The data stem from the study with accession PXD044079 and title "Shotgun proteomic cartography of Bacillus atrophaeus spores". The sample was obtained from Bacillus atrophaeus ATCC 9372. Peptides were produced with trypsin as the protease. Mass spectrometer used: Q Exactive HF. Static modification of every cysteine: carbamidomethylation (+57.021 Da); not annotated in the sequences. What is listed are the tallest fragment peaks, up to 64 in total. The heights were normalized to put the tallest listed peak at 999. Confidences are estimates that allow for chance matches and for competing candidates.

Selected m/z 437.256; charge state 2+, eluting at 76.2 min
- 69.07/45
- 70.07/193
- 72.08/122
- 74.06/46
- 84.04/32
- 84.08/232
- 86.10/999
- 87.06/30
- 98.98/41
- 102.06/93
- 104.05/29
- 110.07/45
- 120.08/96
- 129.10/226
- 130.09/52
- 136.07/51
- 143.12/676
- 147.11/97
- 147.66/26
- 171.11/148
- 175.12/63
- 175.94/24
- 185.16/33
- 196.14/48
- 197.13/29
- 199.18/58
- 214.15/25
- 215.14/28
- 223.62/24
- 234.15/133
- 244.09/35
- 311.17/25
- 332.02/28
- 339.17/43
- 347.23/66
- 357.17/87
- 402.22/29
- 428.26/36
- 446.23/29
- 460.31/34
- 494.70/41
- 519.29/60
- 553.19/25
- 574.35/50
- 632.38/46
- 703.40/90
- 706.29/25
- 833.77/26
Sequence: GLENLLSK, 99%
Modified residues: none; Theoretical neutral mass: 872.4967 Da; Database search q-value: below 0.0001; Protein: AraR (BATR1942_14970, A0ABM5M161); Organism: Bacillus atrophaeus; Neutral mass: 872.497 Da; Residues the ladder does not order: G1-L2
Fragment assignments: 84.04 is E-18 immonium | 84.08 is K-17 immonium | 86.10 is L/I immonium | 87.06 is N immonium | 102.06 is E immonium | 129.10 is y1-18 | 130.09 is y1-17 | 143.12 is a2 | 147.11 is y1 | 171.11 is b2 | 234.15 is y2 | 244.09 is int. EN | 339.17 is int. LEN-18 | 347.23 is y3 | 357.17 is int. LEN | 428.26 is precursor-18^2 | 460.31 is y4 | 574.35 is y5 | 703.40 is y6